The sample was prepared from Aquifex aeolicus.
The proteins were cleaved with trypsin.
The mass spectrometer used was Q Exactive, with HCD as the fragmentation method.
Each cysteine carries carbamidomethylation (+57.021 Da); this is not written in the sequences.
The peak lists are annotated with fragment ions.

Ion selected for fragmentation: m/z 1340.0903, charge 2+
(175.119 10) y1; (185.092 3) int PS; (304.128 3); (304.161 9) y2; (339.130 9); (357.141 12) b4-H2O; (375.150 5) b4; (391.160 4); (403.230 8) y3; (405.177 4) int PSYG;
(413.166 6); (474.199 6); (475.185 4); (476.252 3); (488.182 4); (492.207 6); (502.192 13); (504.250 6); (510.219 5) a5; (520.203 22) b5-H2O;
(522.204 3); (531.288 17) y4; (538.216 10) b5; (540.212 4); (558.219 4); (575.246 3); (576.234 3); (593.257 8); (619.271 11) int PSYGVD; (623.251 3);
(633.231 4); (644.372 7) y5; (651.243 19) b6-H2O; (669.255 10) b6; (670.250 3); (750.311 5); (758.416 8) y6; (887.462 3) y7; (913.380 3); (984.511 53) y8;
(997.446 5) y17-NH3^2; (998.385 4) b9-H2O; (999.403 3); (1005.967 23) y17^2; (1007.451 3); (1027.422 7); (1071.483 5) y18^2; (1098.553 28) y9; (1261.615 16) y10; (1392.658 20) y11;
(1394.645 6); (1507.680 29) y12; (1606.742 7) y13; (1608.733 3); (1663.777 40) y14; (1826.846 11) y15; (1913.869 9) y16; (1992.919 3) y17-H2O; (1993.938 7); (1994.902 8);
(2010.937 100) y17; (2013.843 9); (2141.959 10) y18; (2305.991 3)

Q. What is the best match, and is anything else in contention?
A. ESGTYMPSYGVDMYNPENIQVER (near certain)